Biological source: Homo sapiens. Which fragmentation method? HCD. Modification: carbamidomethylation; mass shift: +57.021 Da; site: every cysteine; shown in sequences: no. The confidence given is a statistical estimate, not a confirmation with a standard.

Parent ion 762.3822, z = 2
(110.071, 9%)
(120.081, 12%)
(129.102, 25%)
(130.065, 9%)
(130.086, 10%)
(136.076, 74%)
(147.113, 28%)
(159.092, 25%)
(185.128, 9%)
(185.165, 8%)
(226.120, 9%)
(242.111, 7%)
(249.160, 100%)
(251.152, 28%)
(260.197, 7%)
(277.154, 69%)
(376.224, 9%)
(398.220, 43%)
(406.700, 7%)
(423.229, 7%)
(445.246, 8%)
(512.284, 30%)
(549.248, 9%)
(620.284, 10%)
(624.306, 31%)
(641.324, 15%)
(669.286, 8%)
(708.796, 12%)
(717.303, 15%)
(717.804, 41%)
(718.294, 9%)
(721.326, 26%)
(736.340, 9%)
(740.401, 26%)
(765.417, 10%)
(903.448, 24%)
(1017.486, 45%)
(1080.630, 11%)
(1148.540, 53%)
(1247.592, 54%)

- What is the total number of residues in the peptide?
  The peptide has 12 residues.

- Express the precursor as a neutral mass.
  1522.750 Da, obtained as 2 × (m/z − 1.00728).

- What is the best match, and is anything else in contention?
  YIVMNYVEHDLK
Conf.: high

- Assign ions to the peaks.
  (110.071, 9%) [immonium H]
(120.081, 12%) [?]
(129.102, 25%) [y1-18]
(130.065, 9%) [?]
(130.086, 10%) [y1-17]
(136.076, 74%) [immonium Y]
(147.113, 28%) [y1]
(159.092, 25%) [?]
(185.128, 9%) [?]
(185.165, 8%) [?]
(226.120, 9%) [?]
(242.111, 7%) [?]
(249.160, 100%) [a2]
(251.152, 28%) [?]
(260.197, 7%) [y2]
(277.154, 69%) [b2]
(376.224, 9%) [b3]
(398.220, 43%) [?]
(406.700, 7%) [?]
(423.229, 7%) [?]
(445.246, 8%) [?]
(512.284, 30%) [y4]
(549.248, 9%) [?]
(620.284, 10%) [?]
(624.306, 31%) [y10^2+]
(641.324, 15%) [y5]
(669.286, 8%) [?]
(708.796, 12%) [?]
(717.303, 15%) [?]
(717.804, 41%) [?]
(718.294, 9%) [?]
(721.326, 26%) [?]
(736.340, 9%) [?]
(740.401, 26%) [y6]
(765.417, 10%) [?]
(903.448, 24%) [y7]
(1017.486, 45%) [y8]
(1080.630, 11%) [?]
(1148.540, 53%) [y9]
(1247.592, 54%) [y10]